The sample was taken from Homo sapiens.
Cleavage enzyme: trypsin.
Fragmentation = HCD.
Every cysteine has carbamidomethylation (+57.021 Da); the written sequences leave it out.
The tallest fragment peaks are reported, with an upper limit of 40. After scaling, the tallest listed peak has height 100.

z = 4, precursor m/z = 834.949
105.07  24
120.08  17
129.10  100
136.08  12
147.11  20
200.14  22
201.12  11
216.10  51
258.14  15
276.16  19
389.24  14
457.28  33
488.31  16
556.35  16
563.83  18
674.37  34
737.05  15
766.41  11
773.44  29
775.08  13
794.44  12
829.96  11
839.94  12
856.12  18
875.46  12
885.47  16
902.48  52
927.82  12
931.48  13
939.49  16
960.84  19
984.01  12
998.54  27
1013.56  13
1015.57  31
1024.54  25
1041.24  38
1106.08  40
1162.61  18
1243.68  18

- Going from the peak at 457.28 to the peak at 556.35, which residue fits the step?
  That is a gap of 99.07, so it matches valine (V) (residue mass 99.07).

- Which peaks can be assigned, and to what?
  y1 147.11
y2 276.16
y3 389.24
y4 488.31
y6 674.37
y7 773.44
y8 902.48
y9 1015.57
y11 1243.68
y13++ 766.41
y14++ 839.94
y15++ 875.46
y16++ 939.49
y18++ 1024.54
y19++ 1106.08
y20++ 1162.61
y24+++ 927.82
y25+++ 960.84
y26+++ 998.54
y27+++ 1041.24
b2 216.10
b4 457.28
b5 556.35
b8 885.47
b9 1013.56
b10++ 563.83
b14++ 794.44
b15++ 829.96
b19+++ 737.05
y1-H2O 129.10
y2-H2O 258.14
AK internal 200.14
Imm-F 120.08
Imm-Y 136.08

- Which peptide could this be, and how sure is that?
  {"SQKLVEEAKLYGIQAFCKDLLEVADVLEK": 0.99}